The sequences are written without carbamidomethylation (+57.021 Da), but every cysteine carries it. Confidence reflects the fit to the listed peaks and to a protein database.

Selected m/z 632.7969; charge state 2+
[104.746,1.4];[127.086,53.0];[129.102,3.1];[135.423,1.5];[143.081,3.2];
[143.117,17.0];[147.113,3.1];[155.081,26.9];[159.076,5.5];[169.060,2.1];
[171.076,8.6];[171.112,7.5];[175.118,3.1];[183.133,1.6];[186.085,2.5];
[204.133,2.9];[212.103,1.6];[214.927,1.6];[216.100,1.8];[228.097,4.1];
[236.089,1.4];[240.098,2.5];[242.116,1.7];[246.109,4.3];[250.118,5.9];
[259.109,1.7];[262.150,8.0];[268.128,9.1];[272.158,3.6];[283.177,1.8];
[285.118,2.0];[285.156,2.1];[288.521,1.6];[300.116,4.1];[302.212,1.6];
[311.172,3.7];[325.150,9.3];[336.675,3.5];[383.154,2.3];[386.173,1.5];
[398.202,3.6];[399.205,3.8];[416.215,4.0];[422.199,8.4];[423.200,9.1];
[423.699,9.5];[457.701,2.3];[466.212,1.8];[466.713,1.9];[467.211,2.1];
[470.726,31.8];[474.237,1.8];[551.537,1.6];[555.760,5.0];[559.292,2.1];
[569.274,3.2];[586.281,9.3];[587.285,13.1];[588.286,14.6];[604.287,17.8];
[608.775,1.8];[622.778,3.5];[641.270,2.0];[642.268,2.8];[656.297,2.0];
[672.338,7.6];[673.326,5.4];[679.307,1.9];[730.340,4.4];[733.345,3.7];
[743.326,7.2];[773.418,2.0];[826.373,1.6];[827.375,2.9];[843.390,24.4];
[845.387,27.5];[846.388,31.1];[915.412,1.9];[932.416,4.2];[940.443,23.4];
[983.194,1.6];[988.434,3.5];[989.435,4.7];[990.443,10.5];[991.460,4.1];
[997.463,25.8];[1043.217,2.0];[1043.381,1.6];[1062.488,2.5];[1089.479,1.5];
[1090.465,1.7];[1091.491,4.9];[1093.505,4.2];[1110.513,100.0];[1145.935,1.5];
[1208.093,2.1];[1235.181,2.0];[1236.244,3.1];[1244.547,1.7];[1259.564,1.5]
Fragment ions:
175.118  y1 +R
262.150  y2 +S
673.326  y6
730.340  y7 +G
843.390  y8 +P(+15.99)
940.443  y9 +P
470.726  y9^2
997.463  y10 +G
1110.513  y11 +P(+15.99)
555.760  y11^2
604.287  y12^2 +P
155.081  b2 +GP
268.128  b3 +P(+15.99)
325.150  b4 +G
422.199  b5 +P
1090.465  b12
656.297  y6-NH3
826.373  y8-NH3
250.118  b3-H2O
127.086  a2
143.081  internal P(+15.99)G-CO
171.076  internal P(+15.99)G
186.085  internal QG
Putative IDs:
- GPP(+15.99)GPP(+15.99)GPQGESR	0.90
PTMs: oxidation on P3 and oxidation on P6 | Formula: C52H81N17O20 | Theoretical neutral mass: 1263.5844 Da | Precursor mass error: -4.1 ppm | Intensity explained: 54% | Bond coverage: 9 of 12 | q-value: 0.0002

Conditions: Digest: trypsin. Instrument of acquisition: LTQ Orbitrap Velos.